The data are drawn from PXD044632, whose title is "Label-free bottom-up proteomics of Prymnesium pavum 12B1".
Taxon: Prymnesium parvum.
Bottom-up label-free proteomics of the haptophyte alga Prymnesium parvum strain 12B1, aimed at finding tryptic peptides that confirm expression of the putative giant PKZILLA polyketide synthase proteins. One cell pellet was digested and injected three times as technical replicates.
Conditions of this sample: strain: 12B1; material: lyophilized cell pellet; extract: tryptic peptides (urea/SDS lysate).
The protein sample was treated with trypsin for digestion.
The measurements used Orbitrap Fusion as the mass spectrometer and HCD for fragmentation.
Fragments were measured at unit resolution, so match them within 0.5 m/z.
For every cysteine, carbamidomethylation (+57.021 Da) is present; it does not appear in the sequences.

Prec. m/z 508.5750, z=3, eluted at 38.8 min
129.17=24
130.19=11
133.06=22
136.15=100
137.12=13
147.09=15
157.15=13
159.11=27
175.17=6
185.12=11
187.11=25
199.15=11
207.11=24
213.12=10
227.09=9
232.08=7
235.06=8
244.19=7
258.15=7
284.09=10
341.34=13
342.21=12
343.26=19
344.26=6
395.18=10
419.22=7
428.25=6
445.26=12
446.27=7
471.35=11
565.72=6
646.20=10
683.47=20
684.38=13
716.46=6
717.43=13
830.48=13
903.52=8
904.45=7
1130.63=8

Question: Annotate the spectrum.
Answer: [(129.17, "y1-H2O"), (136.15, "imm. Y"), (147.09, "y1"), (207.11, "a2"), (235.06, "b2"), (343.26, "y3"), (395.18, "b3"), (471.35, "y4"), (565.72, "y10^2"), (683.47, "y6"), (903.52, "y8")]

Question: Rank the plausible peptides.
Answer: YACPEGYPDKPVK
Confidence in the match: 99%